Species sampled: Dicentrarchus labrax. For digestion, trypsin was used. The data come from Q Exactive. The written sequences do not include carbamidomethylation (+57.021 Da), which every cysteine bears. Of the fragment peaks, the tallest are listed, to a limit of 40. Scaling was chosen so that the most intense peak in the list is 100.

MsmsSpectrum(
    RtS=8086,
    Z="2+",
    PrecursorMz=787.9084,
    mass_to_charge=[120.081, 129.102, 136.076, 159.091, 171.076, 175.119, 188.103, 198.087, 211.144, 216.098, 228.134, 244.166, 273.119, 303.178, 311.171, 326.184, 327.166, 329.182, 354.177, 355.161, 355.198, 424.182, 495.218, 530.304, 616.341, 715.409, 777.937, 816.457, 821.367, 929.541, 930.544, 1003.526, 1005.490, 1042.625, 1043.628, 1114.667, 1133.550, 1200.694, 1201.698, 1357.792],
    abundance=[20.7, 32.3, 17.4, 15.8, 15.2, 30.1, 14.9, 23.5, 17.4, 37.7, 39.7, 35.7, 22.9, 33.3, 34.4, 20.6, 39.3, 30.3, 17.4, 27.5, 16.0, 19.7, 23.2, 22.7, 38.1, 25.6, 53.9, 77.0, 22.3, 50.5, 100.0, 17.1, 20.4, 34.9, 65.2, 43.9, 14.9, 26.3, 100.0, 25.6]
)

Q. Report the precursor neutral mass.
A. The calculation (m/z − 1.00728) × 2 returns 1573.802 Da.

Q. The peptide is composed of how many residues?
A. Residues: 13.

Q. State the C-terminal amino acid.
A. K = lysine.

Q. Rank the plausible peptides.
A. {"LNTLQALWMMEPK": "99%"}

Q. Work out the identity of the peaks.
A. b2 at 228.134 | y2 at 244.166 | b3-H2O at 311.171 | y1-H2O at 129.102 | b3 at 329.182 | y6 at 821.367 | y8 at 1005.490 | y3-H2O at 355.198 | W immonium at 159.091 | y9 at 1133.550

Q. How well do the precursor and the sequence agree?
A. The expected m/z is 787.9071, making the error +1.6 ppm.